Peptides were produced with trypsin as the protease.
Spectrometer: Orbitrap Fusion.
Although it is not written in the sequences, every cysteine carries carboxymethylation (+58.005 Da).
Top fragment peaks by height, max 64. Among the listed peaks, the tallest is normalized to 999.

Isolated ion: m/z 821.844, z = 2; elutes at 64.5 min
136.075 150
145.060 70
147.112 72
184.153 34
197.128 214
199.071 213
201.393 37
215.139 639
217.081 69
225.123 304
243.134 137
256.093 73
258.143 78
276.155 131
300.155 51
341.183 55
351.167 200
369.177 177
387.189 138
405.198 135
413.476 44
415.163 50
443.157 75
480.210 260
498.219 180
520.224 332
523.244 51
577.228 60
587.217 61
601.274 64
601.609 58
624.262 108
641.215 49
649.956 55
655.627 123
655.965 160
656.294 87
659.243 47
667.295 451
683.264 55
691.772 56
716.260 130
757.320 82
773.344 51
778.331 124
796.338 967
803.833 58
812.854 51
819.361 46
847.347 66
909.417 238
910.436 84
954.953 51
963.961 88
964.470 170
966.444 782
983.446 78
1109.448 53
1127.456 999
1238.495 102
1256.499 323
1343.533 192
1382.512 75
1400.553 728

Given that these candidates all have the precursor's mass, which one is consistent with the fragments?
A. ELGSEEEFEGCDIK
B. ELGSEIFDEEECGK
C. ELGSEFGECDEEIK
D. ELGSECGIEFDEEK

Best fit: D

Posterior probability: 0.99
Identified fragments: 147.112 is y1, 276.155 is y2, 405.198 is y3, 520.224 is y4, 667.295 is y5, 796.338 is y6, 909.417 is y7, 966.444 is y8, 1127.456 is y9, 1256.499 is y10, 1343.533 is y11, 1400.553 is y12, 757.320 is y13^2, 243.134 is b2, 300.155 is b3, 387.189 is b4, 847.347 is b8, 1238.495 is b11, 258.143 is y2-H2O, 778.331 is y6-H2O, 1109.448 is y9-H2O, 691.772 is y12-H2O^2, 225.123 is b2-H2O, 369.177 is b4-H2O, 498.219 is b5-H2O, 659.243 is b6-H2O, 716.260 is b7-H2O, 215.139 is a2, 819.361 is a8, 145.060 is int. GS, 199.071 is int. SE-H2O, 217.081 is int. SE